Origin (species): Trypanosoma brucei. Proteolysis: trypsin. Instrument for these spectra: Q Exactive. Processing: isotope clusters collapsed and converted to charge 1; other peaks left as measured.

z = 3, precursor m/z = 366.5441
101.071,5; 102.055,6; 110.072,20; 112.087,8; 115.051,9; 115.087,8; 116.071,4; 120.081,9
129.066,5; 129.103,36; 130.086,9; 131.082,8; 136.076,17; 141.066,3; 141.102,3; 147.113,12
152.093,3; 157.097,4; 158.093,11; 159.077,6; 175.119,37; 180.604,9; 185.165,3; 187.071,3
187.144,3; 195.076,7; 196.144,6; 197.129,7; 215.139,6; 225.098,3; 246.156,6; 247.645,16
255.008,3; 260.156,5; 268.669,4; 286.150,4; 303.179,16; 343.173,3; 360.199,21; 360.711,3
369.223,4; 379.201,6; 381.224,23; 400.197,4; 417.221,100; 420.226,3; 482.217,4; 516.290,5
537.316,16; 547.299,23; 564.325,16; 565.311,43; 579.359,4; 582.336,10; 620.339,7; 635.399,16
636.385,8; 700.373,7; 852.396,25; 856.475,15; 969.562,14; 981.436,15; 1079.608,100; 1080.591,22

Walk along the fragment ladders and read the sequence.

The precursor appears at m/z 366.5441 with charge 3+; its neutral mass is 1096.610 Da.

y-ion ladder, read starting at the C-terminus, from H2O plus a proton (19.018):
y1 175.119: +156.101 = R
y2 246.156: +71.037 = A
y3 303.179: +57.023 = G
y4 360.199: +57.020 = G
y5 417.221: +57.022 = G
y6 516.290: +99.069 = V
y8 700.373: +184.083 = a gap (could be P + S, in either order)
y9 856.475: +156.102 = R
y10 969.562: +113.087 = L/I
Delta mass, final y ion to intact peptide (MH+): 128.06 = Q

From these steps alone: QLR[gap 184.083]VGGGAR. Leu and Ile weigh the same, so both are written L.

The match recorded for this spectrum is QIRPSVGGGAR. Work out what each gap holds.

184.083: PS, 184.085 by calculation
Whole peptide: calculated 1096.610 Da, measured 1096.610.

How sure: 99%
Annotation:
m/z 175.119: y1
m/z 246.156: y2
m/z 303.179: y3
m/z 152.093: y3++
m/z 360.199: y4
m/z 180.604: y4++
m/z 417.221: y5
m/z 516.290: y6
m/z 700.373: y8
m/z 856.475: y9
m/z 969.562: y10
m/z 582.336: b5
m/z 158.093: y1-NH3
m/z 286.150: y3-NH3
m/z 343.173: y4-NH3
m/z 400.197: y5-NH3
m/z 420.226: y9-NH3++
m/z 381.224: b3-NH3
m/z 564.325: b5-H2O
m/z 565.311: b5-NH3
m/z 360.711: b7-H2O++
m/z 101.071: a1
m/z 115.051: internal-GG
m/z 129.066: internal-GA
m/z 129.103: internal-VG-CO
m/z 157.097: internal-VG
m/z 112.087: imm R-NH3